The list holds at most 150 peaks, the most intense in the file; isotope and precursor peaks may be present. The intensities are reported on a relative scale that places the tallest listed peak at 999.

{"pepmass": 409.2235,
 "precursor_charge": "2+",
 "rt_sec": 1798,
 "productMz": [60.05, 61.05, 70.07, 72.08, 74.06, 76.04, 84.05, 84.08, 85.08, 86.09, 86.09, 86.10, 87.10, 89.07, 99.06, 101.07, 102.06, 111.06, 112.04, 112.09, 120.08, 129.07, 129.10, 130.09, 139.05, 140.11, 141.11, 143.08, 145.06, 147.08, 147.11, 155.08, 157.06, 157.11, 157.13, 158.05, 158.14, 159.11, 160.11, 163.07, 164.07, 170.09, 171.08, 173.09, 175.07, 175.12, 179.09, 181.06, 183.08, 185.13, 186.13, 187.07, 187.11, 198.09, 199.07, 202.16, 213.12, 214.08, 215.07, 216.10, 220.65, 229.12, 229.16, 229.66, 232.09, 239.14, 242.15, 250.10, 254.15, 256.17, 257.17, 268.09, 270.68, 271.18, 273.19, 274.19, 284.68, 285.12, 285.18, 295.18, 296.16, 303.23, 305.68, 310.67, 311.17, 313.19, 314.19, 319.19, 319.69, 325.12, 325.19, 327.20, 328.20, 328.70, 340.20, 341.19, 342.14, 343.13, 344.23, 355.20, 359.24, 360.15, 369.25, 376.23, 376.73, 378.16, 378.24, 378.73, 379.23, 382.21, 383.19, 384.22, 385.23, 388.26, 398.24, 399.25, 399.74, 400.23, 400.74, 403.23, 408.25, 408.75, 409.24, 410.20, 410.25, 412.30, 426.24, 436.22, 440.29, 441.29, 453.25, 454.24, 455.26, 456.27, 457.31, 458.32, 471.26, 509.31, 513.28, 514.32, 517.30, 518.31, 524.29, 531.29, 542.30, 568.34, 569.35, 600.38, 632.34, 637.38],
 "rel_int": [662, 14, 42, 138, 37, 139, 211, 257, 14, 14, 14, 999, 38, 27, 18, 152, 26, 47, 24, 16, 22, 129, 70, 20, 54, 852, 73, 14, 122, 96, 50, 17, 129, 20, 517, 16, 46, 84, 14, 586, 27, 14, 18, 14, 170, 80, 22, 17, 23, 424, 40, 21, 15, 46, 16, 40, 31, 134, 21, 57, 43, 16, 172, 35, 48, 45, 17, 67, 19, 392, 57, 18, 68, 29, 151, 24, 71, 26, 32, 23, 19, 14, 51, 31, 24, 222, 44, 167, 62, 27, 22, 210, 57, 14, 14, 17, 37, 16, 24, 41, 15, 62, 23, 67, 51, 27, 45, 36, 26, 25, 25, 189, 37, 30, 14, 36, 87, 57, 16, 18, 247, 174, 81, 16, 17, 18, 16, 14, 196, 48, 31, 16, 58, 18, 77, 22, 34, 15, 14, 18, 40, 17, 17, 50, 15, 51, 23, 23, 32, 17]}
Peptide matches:
- LAAK[+56.0262]QSSG | very likely, 90%
Mods: propionylation on K4 | Elemental formula: C34H60N10O13 | Theoretical neutral mass: 816.4341 Da | Error: -2.1 ppm | Share of listed intensity explained: 50% | Backbone bonds with an ion: 6 of 7 | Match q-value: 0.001 | Order not fixed by the main ion series: L1-A2
Explained peaks: 86.10 immonium L/I; 60.05 immonium S; 163.07 y2; 157.13 a2; 185.13 b2; 256.17 b3; 84.05 immonium Q-NH3; 327.20 internal AAK[+56.0262]; 440.29 b4; 384.22 internal AK[+56.0262]Q; 319.19 b6-H2O++; 101.07 immonium Q; 76.04 y1; 145.06 y2-H2O; 284.68 b5++; 250.10 y3; 360.15 y4-H2O; 319.69 b6-H2O++ 13C; 455.26 internal AAK[+56.0262]Q; 328.20 b6++; 257.17 b3 13C; 568.34 b5; 232.09 y3-H2O; 441.29 b4 13C; 158.14 a2 13C; 220.65 b4++; 186.13 b2 13C; 87.10 immonium L/I 13C; 385.23 internal AK[+56.0262]Q 13C; 471.26 internal AK[+56.0262]QS; 285.18 b5++ 13C; 164.07 y2 13C; 378.16 y4; 569.35 b5 13C; 456.27 internal AAK[+56.0262]Q 13C; 328.70 b6++ 13C; 61.05 immonium S 13C

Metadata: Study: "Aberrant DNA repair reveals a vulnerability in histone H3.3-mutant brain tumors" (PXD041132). The origin of the sample is Homo sapiens. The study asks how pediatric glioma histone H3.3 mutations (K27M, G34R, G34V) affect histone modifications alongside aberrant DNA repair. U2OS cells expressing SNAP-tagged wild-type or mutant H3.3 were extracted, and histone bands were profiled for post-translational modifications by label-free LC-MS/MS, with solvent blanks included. Digest: trypsin. Setup: Q Exactive HF, HCD.